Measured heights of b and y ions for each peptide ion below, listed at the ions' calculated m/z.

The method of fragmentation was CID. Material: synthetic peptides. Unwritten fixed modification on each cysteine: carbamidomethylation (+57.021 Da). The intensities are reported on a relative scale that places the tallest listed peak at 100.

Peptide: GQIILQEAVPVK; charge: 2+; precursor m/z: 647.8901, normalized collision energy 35
BEGIN PEAKS
186.087 : 1% = b2
246.181 : 1% = y2
299.171 : 8% = b3
343.234 : 80% = y3
412.255 : 6% = b4
442.302 : 49% = y4
498.808 : 4% = y9 2+
513.340 : 8% = y5
525.340 : 9% = b5
555.350 : 5% = y10 2+
619.379 : 25% = y11 2+
653.398 : 2% = b6
770.441 : 15% = y7
782.441 : 6% = b7
853.478 : 41% = b8
883.525 : 18% = y8
952.546 : 100% = b9
996.609 : 17% = y9
1049.599 : 1% = b10
1109.693 : 6% = y10
1148.667 : 18% = b11
END PEAKS

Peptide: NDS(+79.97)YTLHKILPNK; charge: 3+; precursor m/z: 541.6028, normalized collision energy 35
BEGIN PEAKS
230.077 : 10% = b2
261.156 : 2% = y2
356.739 : 10% = y6 2+
358.208 : 19% = y3
397.076 : 7% = b3
425.269 : 17% = y7 2+
456.168 : 12% = b7 2+
471.293 : 60% = y4
481.811 : 14% = y8 2+
520.216 : 29% = b8 2+
532.335 : 100% = y9 2+
560.139 : 2% = b4
576.758 : 10% = b9 2+
584.377 : 14% = y5
613.866 : 57% = y10 2+
633.300 : 7% = b10 2+
661.187 : 2% = b5
681.826 : 7% = b11 2+
697.366 : 36% = y11 2+
712.472 : 10% = y6
738.848 : 5% = b12 2+
754.879 : 21% = y12 2+
911.329 : 2% = b7
END PEAKS

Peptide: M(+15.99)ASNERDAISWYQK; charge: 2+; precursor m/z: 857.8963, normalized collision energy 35
BEGIN PEAKS
275.171 : 10% = y2
420.155 : 2% = b4
438.235 : 29% = y3
446.185 : 3% = b8 2+
448.237 : 3% = y7 2+
502.727 : 3% = b9 2+
546.243 : 12% = b10 2+
549.197 : 5% = b5
583.801 : 3% = y9 2+
624.314 : 24% = y4
639.283 : 10% = b11 2+
648.323 : 10% = y10 2+
705.298 : 14% = b6
711.346 : 100% = y5
720.814 : 3% = b12 2+
748.860 : 17% = y12 2+
784.379 : 12% = y13 2+
820.325 : 45% = b7
824.430 : 21% = y6
891.362 : 12% = b8
895.467 : 41% = y7
1004.447 : 91% = b9
1010.494 : 10% = y8
1091.479 : 28% = b10
1166.595 : 14% = y9
1277.558 : 41% = b11
1295.638 : 3% = y10
1409.681 : 5% = y11
1440.621 : 36% = b12
1568.680 : 12% = b13
END PEAKS

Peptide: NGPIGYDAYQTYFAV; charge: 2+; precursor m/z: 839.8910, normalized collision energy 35
BEGIN PEAKS
336.192 : 26% = y3
382.208 : 17% = b4
439.230 : 9% = b5
499.255 : 17% = y4
600.303 : 26% = y5
602.293 : 39% = b6
717.320 : 17% = b7
728.361 : 39% = y6
788.357 : 26% = b8
891.425 : 22% = y7
951.421 : 43% = b9
962.462 : 9% = y8
1077.489 : 30% = y9
1079.479 : 61% = b10
1180.527 : 43% = b11
1297.573 : 30% = y11
1343.590 : 100% = b12
1490.659 : 30% = b13
END PEAKS

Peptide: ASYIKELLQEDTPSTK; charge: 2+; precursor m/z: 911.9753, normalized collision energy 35
BEGIN PEAKS
322.140 : 9% = b3
335.193 : 5% = y3
432.245 : 47% = y4
435.224 : 12% = b4
453.214 : 1% = y8 2+
533.293 : 65% = y5
563.319 : 6% = b5
588.319 : 2% = b10 2+
630.820 : 6% = y11 2+
645.832 : 1% = b11 2+
648.320 : 23% = y6
692.361 : 30% = b6
694.867 : 24% = y12 2+
696.356 : 3% = b12 2+
744.883 : 2% = b13 2+
751.409 : 23% = y13 2+
777.362 : 49% = y7
788.399 : 4% = b14 2+
805.445 : 40% = b7
832.941 : 20% = y14 2+
838.923 : 7% = b15 2+
876.457 : 12% = y15 2+
905.421 : 2% = y8
918.529 : 18% = b8
1018.505 : 83% = y9
1046.588 : 26% = b9
1131.589 : 69% = y10
1175.631 : 15% = b10
1260.632 : 100% = y11
1290.658 : 84% = b11
1388.727 : 46% = y12
1391.705 : 48% = b12
1488.758 : 3% = b13
1501.811 : 5% = y13
1575.790 : 3% = b14
1676.838 : 6% = b15
END PEAKS

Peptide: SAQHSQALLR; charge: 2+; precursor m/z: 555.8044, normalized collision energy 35
BEGIN PEAKS
175.119 : 8% = y1
287.135 : 9% = b3
288.203 : 13% = y2
344.211 : 3% = y6 2+
401.287 : 12% = y3
412.741 : 68% = y7 2+
424.194 : 26% = b4
468.749 : 16% = b9 2+
472.324 : 24% = y4
476.770 : 19% = y8 2+
511.226 : 21% = b5
512.288 : 18% = y9 2+
600.383 : 28% = y5
639.284 : 8% = b6
687.415 : 100% = y6
710.322 : 9% = b7
823.406 : 16% = b8
824.474 : 77% = y7
936.490 : 14% = b9
952.532 : 4% = y8
END PEAKS

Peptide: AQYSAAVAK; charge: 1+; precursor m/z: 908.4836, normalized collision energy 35
BEGIN PEAKS
317.218 : 15% = y3
363.166 : 7% = b3
388.255 : 21% = y4
450.198 : 4% = b4
459.293 : 20% = y5
521.235 : 12% = b5
546.325 : 27% = y6
592.273 : 62% = b6
691.341 : 100% = b7
709.388 : 48% = y7
762.378 : 60% = b8
837.446 : 5% = y8
END PEAKS

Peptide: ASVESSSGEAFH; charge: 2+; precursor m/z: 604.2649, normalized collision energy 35
BEGIN PEAKS
258.145 : 7% = b3
303.145 : 7% = y2
367.659 : 3% = y7 2+
374.182 : 22% = y3
387.187 : 22% = b4
411.175 : 3% = y8 2+
474.219 : 11% = b5
475.696 : 7% = y9 2+
503.225 : 19% = y4
525.230 : 56% = y10 2+
560.246 : 62% = y5
561.251 : 30% = b6
568.746 : 14% = y11 2+
647.278 : 47% = y6
648.284 : 20% = b7
705.305 : 7% = b8
734.310 : 59% = y7
821.342 : 100% = y8
834.348 : 16% = b9
905.385 : 6% = b10
950.385 : 59% = y9
1049.453 : 6% = y10
1052.453 : 17% = b11
END PEAKS

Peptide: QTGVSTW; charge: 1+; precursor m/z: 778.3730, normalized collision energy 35
BEGIN PEAKS
230.114 : 7% = b2
287.135 : 7% = b3
306.145 : 37% = y2
386.203 : 100% = b4
393.177 : 41% = y3
473.235 : 54% = b5
492.245 : 15% = y4
549.267 : 63% = y5
574.283 : 90% = b6
650.314 : 17% = y6
END PEAKS

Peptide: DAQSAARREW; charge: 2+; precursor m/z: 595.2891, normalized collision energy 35
BEGIN PEAKS
428.723 : 7% = b8 2+
438.228 : 7% = y7 2+
473.199 : 1% = b5
490.241 : 3% = y3
493.244 : 15% = b9 2+
502.257 : 68% = y8 2+
537.776 : 100% = y9 2+
700.337 : 6% = b7
END PEAKS

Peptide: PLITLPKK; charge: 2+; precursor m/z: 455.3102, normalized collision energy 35
BEGIN PEAKS
147.113 : 4% = y1
211.144 : 43% = b2
324.228 : 14% = b3
350.242 : 2% = y6 2+
372.261 : 18% = y3
406.784 : 8% = y7 2+
425.276 : 7% = b4
485.345 : 8% = y4
538.360 : 12% = b5
586.392 : 49% = y5
635.413 : 1% = b6
699.476 : 100% = y6
763.508 : 11% = b7
812.560 : 11% = y7
END PEAKS

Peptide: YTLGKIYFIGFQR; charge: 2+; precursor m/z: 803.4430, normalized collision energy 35
BEGIN PEAKS
265.118 : 1% = b2
303.178 : 2% = y2
378.202 : 1% = b3
435.224 : 5% = b4
450.246 : 6% = y3
507.267 : 29% = y4
563.319 : 14% = b5
586.335 : 7% = y9 2+
614.846 : 12% = y10 2+
620.352 : 17% = y5
671.388 : 20% = y11 2+
676.403 : 35% = b6
716.387 : 3% = b12 2+
721.911 : 8% = y12 2+
767.420 : 36% = y6
839.466 : 13% = b7
930.483 : 100% = y7
986.535 : 7% = b8
1043.567 : 77% = y8
1099.619 : 12% = b9
1156.640 : 3% = b10
1171.662 : 9% = y9
1228.684 : 14% = y10
1303.708 : 3% = b11
1341.768 : 5% = y11
1431.767 : 2% = b12
END PEAKS

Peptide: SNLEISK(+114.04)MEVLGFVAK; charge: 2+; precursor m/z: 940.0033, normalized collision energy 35
BEGIN PEAKS
315.166 : 9% = b3
317.218 : 10% = y3
444.209 : 20% = b4
464.287 : 12% = y4
497.276 : 1% = y9 2+
521.308 : 50% = y5
557.293 : 15% = b5
573.777 : 5% = b9 2+
618.344 : 5% = y10 2+
634.392 : 48% = y6
644.325 : 5% = b6
661.860 : 9% = y11 2+
679.853 : 2% = b11 2+
708.364 : 2% = b12 2+
718.403 : 13% = y12 2+
733.461 : 29% = y7
781.898 : 2% = b13 2+
782.924 : 11% = y13 2+
831.432 : 5% = b14 2+
839.466 : 27% = y14 2+
862.503 : 41% = y8
866.951 : 4% = b15 2+
886.463 : 19% = b7
896.487 : 10% = y15 2+
993.544 : 63% = y9
1017.503 : 14% = b8
1146.546 : 11% = b9
1235.682 : 34% = y10
1245.614 : 21% = b10
1322.714 : 100% = y11
1358.698 : 28% = b11
1415.720 : 7% = b12
1435.798 : 34% = y12
1562.788 : 14% = b13
1564.840 : 12% = y13
1661.857 : 13% = b14
1732.894 : 6% = b15
END PEAKS